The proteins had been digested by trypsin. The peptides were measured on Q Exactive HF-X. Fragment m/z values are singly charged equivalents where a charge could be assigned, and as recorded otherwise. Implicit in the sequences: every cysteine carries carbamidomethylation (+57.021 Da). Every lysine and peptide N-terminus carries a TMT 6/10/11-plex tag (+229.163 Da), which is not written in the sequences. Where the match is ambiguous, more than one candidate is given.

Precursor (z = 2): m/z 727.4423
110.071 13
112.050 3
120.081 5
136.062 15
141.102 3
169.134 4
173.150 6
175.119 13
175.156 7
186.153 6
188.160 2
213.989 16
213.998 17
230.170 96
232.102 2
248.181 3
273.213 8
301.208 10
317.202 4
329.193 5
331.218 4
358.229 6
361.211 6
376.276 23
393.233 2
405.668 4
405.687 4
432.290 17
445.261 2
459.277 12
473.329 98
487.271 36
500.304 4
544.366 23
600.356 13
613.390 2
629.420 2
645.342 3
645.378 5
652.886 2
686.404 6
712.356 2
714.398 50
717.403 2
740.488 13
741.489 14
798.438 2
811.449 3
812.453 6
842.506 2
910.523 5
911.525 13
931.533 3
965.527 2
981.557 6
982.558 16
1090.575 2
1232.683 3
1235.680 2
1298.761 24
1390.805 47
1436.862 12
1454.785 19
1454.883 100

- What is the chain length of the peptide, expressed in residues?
  Number of residues: 10.

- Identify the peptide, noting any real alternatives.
  AGELNPVAPK
Probability correct: 99%
Alternative assignments: n/a

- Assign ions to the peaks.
  230.170 cleaved tag, 273.213 a1, 301.208 b1, 358.229 b2, 376.276 y1, 459.277 a3, 473.329 y2, 487.271 b3, 544.366 y3, 600.356 b4, 686.404 a5, 714.398 b5, 740.488 y5, 811.449 b6, 910.523 b7, 981.557 b8

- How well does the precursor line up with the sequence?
  The m/z should be 727.4426 in theory, so the error is -0.4 ppm.

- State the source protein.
  AP-3 complex subunit delta-1 (AP3D1, O14617), residues 601 to 610.